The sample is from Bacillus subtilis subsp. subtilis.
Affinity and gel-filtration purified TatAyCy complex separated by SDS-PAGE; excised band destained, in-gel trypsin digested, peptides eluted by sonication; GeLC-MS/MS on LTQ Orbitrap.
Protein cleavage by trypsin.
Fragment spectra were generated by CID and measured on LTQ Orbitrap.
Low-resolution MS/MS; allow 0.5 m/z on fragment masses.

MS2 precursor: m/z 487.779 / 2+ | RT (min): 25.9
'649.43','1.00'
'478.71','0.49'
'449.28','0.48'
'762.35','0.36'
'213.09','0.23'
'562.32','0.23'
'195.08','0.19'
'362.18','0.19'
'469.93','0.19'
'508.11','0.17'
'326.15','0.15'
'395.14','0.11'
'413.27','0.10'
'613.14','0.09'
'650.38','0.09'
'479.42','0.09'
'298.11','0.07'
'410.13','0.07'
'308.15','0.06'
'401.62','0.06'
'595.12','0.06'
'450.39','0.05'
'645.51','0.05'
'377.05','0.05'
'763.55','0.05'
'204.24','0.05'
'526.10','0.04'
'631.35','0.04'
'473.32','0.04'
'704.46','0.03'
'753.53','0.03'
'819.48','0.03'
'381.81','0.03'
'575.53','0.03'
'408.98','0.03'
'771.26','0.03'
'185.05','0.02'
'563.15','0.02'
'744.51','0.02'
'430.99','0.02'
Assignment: [Acetyl]-LGISLSGTGK
Match probability: 80%
Measured neutral mass: 973.543 Da
Fragment ions: a2 = 185.05, b2-H2O = 195.08, y2 = 204.24, b2 = 213.09, a3 = 298.11, b3-H2O = 308.15, b3 = 326.15, y4 = 362.18, y8(2+) = 381.81, b4-H2O = 395.14, b4 = 413.27, y5 = 449.28, y5 13C = 450.39, prec-H2O(2+) = 478.71, b5-H2O = 508.11, b5 = 526.10, y6 = 562.32, y6 13C = 563.15, b6 = 613.14, y7-H2O = 631.35, y7 = 649.43, y7 13C = 650.38, y8-H2O = 744.51, b8-H2O = 753.53, y8 = 762.35, b8 = 771.26, y9 = 819.48